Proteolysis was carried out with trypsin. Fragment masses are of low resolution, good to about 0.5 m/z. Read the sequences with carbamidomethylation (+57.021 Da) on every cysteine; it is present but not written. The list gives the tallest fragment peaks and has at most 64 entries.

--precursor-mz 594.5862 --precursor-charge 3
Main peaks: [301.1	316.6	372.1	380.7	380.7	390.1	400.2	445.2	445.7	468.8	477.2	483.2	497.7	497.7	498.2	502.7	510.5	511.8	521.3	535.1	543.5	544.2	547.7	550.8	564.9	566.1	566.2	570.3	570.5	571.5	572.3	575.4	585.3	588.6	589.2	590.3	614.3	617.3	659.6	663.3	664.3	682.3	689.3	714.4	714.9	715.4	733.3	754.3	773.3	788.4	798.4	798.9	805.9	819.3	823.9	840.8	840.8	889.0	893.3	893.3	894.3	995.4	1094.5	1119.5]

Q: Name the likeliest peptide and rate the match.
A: TSEK[GG]EVTDDEEEEK
How sure: confident, 99%

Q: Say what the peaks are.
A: 663.3: y5 | 893.3: y7 | 497.7: y8 2+ | 840.8: y13 2+ | 788.4: b6 | 445.2: b7 2+ | 502.7: b8 2+ | 1119.5: b9 | 689.3: b5 or b11 2+